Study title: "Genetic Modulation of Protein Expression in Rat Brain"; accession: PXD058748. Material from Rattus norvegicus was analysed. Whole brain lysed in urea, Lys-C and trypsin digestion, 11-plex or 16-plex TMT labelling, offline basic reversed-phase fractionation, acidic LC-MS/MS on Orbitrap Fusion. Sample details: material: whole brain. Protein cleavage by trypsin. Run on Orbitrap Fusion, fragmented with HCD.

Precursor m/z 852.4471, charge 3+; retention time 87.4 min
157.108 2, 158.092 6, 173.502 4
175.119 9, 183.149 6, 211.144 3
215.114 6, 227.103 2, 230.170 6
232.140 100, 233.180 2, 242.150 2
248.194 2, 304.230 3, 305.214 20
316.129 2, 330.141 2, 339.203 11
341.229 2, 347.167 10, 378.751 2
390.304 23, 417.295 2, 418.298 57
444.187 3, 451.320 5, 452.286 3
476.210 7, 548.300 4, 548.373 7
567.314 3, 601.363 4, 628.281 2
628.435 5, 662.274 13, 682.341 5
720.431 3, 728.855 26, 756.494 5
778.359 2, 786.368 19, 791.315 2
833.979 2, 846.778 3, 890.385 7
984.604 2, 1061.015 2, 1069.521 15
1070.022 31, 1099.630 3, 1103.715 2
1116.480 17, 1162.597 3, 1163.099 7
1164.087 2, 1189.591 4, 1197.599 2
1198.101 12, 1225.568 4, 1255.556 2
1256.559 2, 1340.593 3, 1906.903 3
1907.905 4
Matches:
- [+304.2071]-LPLQLDDAIRPEVEGEEDGR (near certain, 99%)
Mods: a TMTpro tag on the N-terminus
Calculated mass: 2554.3200 Da
Precursor error: -0.2 ppm
Matched intensity: 84%
Cleavages seen: 13 of 19
Precursor neutral mass: 2554.319 Da
What each peak is:
157.108 2 (y1-H2O), 158.092 6 (y1-NH3), 173.502 4 (unknown)
175.119 9 (y1), 183.149 6 (int PL-CO), 211.144 3 (int PL)
215.114 6 (y2-NH3), 227.103 2 (int PE), 230.170 6 (unknown)
232.140 100 (y2), 233.180 2 (unknown), 242.150 2 (int LQ)
248.194 2 (unknown), 304.230 3 (unknown), 305.214 20 (cleaved tag)
316.129 2 (unknown), 330.141 2 (y3-NH3), 339.203 11 (int PLQ)
341.229 2 (int AIR), 347.167 10 (y3), 378.751 2 (unknown)
390.304 23 (a1), 417.295 2 (unknown), 418.298 57 (b1)
444.187 3 (unknown), 451.320 5 (unknown), 452.286 3 (int PLQL)
476.210 7 (y4), 548.300 4 (unknown), 548.373 7 (unknown)
567.314 3 (int PLQLD), 601.363 4 (unknown), 628.281 2 (y11-NH3^2)
628.435 5 (b3), 662.274 13 (y6), 682.341 5 (int PLQLDD)
720.431 3 (b10^2), 728.855 26 (y13^2), 756.494 5 (b4)
778.359 2 (unknown), 786.368 19 (y14^2), 791.315 2 (y7)
833.979 2 (unknown), 846.778 3 (precursor-NH3^3), 890.385 7 (y8)
984.604 2 (b6), 1061.015 2 (y19-NH3^2), 1069.521 15 (y19^2)
1070.022 31 (y19^2 iso1), 1099.630 3 (b7), 1103.715 2 (unknown)
1116.480 17 (y10), 1162.597 3 (b18^2), 1163.099 7 (b18^2 iso1)
1164.087 2 (unknown), 1189.591 4 (unknown), 1197.599 2 (unknown)
1198.101 12 (unknown), 1225.568 4 (unknown), 1255.556 2 (y11-NH3)
1256.559 2 (y11-NH3 iso1), 1340.593 3 (unknown), 1906.903 3 (unknown)
1907.905 4 (unknown)